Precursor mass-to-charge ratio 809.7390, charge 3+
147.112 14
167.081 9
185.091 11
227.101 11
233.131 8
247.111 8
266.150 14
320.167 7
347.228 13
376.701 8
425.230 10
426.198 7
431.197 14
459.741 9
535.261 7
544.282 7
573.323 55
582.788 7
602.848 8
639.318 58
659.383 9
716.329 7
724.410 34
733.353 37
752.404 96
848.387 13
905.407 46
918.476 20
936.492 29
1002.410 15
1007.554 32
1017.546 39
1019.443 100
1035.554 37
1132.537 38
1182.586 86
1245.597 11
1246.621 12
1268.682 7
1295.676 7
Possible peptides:
  GRPGAAELPSVM(+15.99)LLNGDC(+57.02)PESLK 99%
Calculated monoisotopic mass: 2426.1934 Da; Error: +0.7 ppm; Bond coverage: 14 of 22; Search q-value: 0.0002; Neutral mass: 2426.195 Da; Residues the ladder does not order: G1-E7, P19-E20, S21-L22
Matched peaks:
y1	147.112
y3	347.228
y5	573.323
y6	733.353
y7	848.387
y8	905.407
y9	1019.443
y10	1132.537
y11	1245.597
b7	639.318
b7^2	320.167
b8	752.404
b8^2	376.701
b9^2	425.230
b10	936.492
b11	1035.554
b12	1182.586
b13	1295.676
y6-NH3	716.329
y9-NH3	1002.410
b10-H2O	918.476
b10-H2O^2	459.741
b11-H2O	1017.546
b12-H2O^2	582.788
a8	724.410
PS-H2O internal	167.081
PS internal	185.091
PE internal	227.101
VM(+15.99) internal	247.111
PGAAE internal	426.198
PSVM(+15.99) internal	431.197
PSVM(+15.99)L internal	544.282

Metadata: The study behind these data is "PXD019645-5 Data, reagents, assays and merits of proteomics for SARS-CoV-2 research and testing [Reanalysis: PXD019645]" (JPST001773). Proteins were proteolysed with trypsin. Acquisition instrument: Orbitrap Fusion Lumos.